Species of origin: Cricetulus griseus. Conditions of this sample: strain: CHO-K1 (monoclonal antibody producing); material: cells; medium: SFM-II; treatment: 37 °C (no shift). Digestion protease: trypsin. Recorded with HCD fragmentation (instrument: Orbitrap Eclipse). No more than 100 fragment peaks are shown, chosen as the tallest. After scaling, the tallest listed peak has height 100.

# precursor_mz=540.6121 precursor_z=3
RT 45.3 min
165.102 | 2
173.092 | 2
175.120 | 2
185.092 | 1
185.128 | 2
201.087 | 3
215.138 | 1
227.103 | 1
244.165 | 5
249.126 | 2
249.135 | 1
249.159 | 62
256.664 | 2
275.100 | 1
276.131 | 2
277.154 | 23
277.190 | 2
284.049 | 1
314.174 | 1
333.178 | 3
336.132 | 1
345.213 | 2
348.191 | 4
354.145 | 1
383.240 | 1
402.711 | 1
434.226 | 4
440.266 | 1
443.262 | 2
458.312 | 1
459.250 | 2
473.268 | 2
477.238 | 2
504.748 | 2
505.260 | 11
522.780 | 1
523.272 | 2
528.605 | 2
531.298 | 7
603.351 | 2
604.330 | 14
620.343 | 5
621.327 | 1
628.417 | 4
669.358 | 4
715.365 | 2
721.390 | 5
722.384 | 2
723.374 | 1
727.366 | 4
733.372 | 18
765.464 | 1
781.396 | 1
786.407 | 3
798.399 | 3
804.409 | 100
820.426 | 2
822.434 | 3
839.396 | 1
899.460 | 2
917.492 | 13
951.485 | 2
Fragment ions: y2 at 244.165, y3 at 345.213, y4 at 473.268, y5 at 620.343, y6 at 721.390, y7 at 822.434, y8 at 951.485, b4 at 443.262, b6 at 669.358, b7 at 798.399, b8 at 899.460, y7-H2O 2+ at 402.711
Putative IDs:
  KLNSPEETTFQTPK: 0.90
Modified residues: none
Molecular formula: C71H114N18O25
Monoisotopic mass: 1618.8203 Da
Explained intensity: 10%
Cleavages seen: 8 of 13
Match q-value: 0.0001
Protein: Nucleoporin NDC1 (Ndc1, A0A8C2N207)
Position in protein: 506-519
Protein's organism: Cricetulus griseus
Neutral mass: 1618.814 Da
Order not shown by the fragments: K1-S4, P5-E6, P13-K14
Probably mixed in: YLAEVATGEK (2+), giving b2 at 277.154, y3 at 333.178, b3 at 348.191, y4 at 434.226, b4 at 477.238, y5 at 505.260, y6 at 604.330, y7 at 733.372, y8 at 804.409, y9 at 917.492